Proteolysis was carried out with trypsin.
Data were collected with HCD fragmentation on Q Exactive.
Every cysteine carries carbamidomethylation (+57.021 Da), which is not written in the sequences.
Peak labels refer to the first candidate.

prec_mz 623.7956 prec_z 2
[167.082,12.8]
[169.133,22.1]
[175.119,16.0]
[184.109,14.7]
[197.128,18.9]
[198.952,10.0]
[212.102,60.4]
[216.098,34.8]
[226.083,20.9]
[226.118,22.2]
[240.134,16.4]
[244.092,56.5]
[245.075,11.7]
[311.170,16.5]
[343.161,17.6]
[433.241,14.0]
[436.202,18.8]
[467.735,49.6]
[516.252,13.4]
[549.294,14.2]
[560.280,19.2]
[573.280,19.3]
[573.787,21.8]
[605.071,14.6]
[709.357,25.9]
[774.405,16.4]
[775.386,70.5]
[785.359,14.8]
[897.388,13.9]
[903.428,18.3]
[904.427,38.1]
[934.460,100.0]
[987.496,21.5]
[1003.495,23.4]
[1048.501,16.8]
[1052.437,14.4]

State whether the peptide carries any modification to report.
Yes, the following: deamidation on N8.

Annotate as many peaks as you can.
436.202: y4 | 549.294: y5 | 775.386: y7 | 904.427: y8 | 1003.495: y9 | 244.092: b2 | 343.161: b3 | 226.083: b2-H2O | 216.098: a2

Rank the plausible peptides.
NEVEPELN(deam)SSK
Conf.: high, 90%

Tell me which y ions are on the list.
y4, y5, y7, y8 and y9.

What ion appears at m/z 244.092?
The peak at m/z 244.092 belongs to b2, i.e. the first 2 residues (NE), charge 1+.